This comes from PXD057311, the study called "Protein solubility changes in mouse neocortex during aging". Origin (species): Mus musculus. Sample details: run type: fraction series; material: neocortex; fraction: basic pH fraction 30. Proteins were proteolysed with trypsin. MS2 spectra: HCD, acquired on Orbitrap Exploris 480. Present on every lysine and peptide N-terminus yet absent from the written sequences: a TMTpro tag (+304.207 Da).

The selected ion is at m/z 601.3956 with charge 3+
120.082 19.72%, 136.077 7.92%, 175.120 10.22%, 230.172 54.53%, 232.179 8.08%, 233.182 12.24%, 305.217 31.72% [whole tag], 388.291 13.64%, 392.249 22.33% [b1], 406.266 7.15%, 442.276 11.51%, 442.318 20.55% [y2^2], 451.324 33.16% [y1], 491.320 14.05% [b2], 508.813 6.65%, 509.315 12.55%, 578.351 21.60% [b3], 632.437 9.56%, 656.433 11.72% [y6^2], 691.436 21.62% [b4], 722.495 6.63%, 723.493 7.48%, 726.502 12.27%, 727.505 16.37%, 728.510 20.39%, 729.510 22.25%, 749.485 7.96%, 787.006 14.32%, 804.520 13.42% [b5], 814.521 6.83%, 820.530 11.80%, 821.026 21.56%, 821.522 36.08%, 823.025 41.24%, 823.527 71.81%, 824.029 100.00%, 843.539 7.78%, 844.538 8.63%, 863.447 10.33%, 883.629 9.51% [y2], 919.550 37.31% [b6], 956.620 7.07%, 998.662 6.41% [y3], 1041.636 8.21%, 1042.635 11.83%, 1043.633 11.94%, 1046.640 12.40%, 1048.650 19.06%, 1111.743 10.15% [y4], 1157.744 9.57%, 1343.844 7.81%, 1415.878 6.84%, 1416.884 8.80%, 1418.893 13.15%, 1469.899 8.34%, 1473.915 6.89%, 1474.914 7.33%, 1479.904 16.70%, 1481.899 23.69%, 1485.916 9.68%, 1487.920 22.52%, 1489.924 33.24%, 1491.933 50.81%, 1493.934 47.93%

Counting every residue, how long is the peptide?
The peptide is 8 residues long.

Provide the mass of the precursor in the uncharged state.
1801.165 Da, found by subtracting 1.00728 from the m/z and multiplying the difference by 3.

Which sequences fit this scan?
SVSLLDKK
ID confidence: 0.99

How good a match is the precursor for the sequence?
By calculation the m/z is 601.3904, which means an error of +8.6 ppm.

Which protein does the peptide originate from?
Leucyl-cystinyl aminopeptidase (Lnpep, Q8C129), residues 670 to 677.

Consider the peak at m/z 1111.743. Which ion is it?
Identity of m/z 1111.743: y4 - the last 4 residues (LDKK), charge 1+.